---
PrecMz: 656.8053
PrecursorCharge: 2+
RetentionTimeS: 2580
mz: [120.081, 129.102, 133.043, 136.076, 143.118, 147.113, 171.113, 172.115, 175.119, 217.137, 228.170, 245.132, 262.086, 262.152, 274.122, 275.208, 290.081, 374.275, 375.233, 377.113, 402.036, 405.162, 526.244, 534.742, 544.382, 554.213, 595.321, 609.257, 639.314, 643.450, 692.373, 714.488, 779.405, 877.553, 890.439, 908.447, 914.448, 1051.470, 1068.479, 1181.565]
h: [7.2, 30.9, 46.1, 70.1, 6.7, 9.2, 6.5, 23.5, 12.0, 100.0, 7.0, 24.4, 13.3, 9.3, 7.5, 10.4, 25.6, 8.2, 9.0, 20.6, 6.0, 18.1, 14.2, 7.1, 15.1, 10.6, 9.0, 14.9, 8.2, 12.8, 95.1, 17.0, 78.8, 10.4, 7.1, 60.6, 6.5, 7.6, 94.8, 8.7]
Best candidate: MLC[+57.0215]ESPGYLSR
Assignment confidence: high
Modified residues: carbamidomethylation on C3; Calculated monoisotopic mass: 1311.5951 Da; Intensity explained: 75%; Backbone bonds with an ion: 9 of 10; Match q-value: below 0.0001; Protein match: LRRCT domain-containing protein (A0A8P4KES8); Protein positions: 403-413
Explained peaks: {"133.043": "C(cam) immonium", "136.076": "Y immonium", "175.119": "y1", "217.137": "a2", "245.132": "b2", "262.086": "int C[+57.0215]E-CO", "262.152": "y2", "274.122": "int LC[+57.0215]", "290.081": "int C[+57.0215]E", "375.233": "y3", "377.113": "int C[+57.0215]ES", "405.162": "b3", "534.742": "y9++", "595.321": "y5", "692.373": "y6", "779.405": "y7", "890.439": "y8-H2O", "908.447": "y8", "1068.479": "y9", "1181.565": "y10"}

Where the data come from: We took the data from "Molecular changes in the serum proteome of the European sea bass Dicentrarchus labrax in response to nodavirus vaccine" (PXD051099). Sample: Dicentrarchus labrax. Enzymatic digestion was performed using trypsin. The instrument in this experiment was Orbitrap Exploris 480.